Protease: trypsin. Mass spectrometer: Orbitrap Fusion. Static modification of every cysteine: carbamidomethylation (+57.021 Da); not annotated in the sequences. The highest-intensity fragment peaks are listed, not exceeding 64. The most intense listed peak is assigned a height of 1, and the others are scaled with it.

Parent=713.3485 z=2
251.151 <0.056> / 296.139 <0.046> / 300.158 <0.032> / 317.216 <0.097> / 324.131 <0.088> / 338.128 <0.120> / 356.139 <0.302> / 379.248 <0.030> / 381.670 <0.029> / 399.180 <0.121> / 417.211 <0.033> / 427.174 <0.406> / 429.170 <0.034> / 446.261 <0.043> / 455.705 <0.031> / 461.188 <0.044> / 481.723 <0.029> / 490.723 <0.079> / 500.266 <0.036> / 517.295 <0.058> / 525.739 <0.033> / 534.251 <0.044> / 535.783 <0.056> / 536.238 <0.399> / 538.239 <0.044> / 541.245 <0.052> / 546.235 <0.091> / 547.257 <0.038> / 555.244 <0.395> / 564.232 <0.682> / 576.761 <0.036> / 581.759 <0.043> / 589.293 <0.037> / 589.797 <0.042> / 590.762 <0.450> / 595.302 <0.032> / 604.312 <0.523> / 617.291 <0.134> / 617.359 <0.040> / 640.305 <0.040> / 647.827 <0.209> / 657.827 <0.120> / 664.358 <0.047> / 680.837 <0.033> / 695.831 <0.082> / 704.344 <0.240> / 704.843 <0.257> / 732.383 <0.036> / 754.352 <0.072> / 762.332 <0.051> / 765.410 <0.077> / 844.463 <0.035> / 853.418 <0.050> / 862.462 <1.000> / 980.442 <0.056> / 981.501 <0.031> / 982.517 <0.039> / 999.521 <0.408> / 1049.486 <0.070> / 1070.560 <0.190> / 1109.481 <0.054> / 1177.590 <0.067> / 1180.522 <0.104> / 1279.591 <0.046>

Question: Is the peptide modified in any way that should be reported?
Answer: None to report.

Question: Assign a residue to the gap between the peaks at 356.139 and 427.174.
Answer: Here the gap is 71.035, a match for alanine (A) with its residue mass of 71.037.

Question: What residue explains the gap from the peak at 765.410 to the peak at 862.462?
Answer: The two peaks differ by 97.052; this matches proline (P), residue mass 97.053.

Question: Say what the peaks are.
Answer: {"y3": 317.216, "b3-18": 338.128, "b3": 356.139, "b7(2+)": 381.670, "a4": 399.180, "internal-PTFA": 417.211, "b4": 427.174, "y4": 446.261, "b9-18(2+)": 481.723, "b9(2+)": 490.723, "y9(2+)": 500.266, "y5": 517.295, "y10(2+)": 535.783, "a5": 536.238, "b10-18(2+)": 546.235, "b10(2+)": 555.244, "b5": 564.232, "b11-18(2+)": 581.759, "b11(2+)": 590.762, "y11-18(2+)": 595.302, "y11(2+)": 604.312, "internal-PTFAEA": 617.291, "y12(2+)": 647.827, "y6": 664.358, "prec-18(2+)": 704.344, "prec-17(2+)": 704.843, "b7": 762.332, "y7": 765.410, "y8-18": 844.463, "y8": 862.462, "b9": 980.442, "y9-18": 981.501, "y9": 999.521, "y10": 1070.560, "b10": 1109.481, "b11": 1180.522, "b12": 1279.591}

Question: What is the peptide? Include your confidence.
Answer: MSHAHPTFAEAVK, 99%